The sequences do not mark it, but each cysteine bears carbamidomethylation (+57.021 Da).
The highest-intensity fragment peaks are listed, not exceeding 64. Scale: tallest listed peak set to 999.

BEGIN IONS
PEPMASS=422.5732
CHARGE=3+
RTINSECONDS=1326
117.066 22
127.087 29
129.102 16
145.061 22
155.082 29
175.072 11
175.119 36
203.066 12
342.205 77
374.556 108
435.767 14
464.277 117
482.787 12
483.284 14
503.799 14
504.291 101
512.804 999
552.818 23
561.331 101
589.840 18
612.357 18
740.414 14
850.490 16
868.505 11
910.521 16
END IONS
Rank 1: SGPPGLQGRLQR
Reliability: 0.99
Other candidates: nothing close
Mods: none | Precursor error: -1.8 ppm | Precursor neutral mass: 1264.698 Da | Stretches of unproven order: L6-Q11
Interpreted peaks:
175.119 → y1 +R
435.767 → y7++
464.277 → y8++ +G
512.804 → y9++ +P
342.205 → y9+++
561.331 → y10++ +P
374.556 → y10+++
589.840 → y11++ +G
145.061 → b2 +SG
612.357 → y5-NH3
740.414 → y6-NH3
910.521 → y8-NH3
504.291 → y9-NH3++
552.818 → y10-NH3++
117.066 → a2
127.087 → GP-CO internal
155.082 → GP internal

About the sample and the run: Sample conditions: run type: standard. These are HCD spectra. Source: synthetic peptides.